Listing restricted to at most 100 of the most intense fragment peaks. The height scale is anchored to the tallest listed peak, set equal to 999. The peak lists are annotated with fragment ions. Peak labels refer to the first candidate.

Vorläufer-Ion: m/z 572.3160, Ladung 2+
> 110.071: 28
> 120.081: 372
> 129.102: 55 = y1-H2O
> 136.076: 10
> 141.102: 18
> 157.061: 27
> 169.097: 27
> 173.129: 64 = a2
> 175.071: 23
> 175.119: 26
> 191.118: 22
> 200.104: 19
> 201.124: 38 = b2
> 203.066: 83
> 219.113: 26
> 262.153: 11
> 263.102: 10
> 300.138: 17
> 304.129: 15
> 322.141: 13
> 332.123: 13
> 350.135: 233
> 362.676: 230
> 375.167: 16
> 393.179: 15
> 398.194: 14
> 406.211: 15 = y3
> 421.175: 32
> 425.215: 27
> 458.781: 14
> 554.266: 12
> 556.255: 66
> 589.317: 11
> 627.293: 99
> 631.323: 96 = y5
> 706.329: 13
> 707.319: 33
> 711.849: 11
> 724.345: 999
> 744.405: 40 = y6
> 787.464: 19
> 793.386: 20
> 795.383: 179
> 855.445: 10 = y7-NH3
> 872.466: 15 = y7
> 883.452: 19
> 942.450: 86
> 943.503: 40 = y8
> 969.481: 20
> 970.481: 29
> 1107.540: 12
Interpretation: SLAQLPQMQK - good, 90%
Modifications: none; Elemental formula: C49H86N14O15S; Calculated monoisotopic mass: 1142.6118 Da; Precursor error: +5.0 ppm; Intensity explained: 11%; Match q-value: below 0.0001; Protein match: Transcription-repair-coupling factor (mfd, F0RBE1); Organism: Cellulophaga lytica; Stretches of unproven order: S1-L2, P6-Q7, M8-K10
Further peaks fit a co-eluting peptide: SDFAPAMYSR (2+, m/z 572.76): 175.119 y1 | 203.066 b2 | 262.153 y2 | 350.135 b3 | 421.175 b4 | 425.215 y3 | 556.255 y4 | 627.293 y5 | 724.345 y6 | 795.383 y7 | 942.450 y8

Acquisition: Species listed for the study: Cellulophaga lytica and Pseudosulfitobacter pseudonitzschiae. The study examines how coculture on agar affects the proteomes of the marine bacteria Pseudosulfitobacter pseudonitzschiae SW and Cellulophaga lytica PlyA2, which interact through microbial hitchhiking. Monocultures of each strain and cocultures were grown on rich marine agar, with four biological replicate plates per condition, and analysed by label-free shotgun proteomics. The sample: material: cells from agar colonies; medium: RMAR agar (1.2% agar). Cleaved with trypsin. Instrument and fragmentation method: Orbitrap Exploris 480, HCD.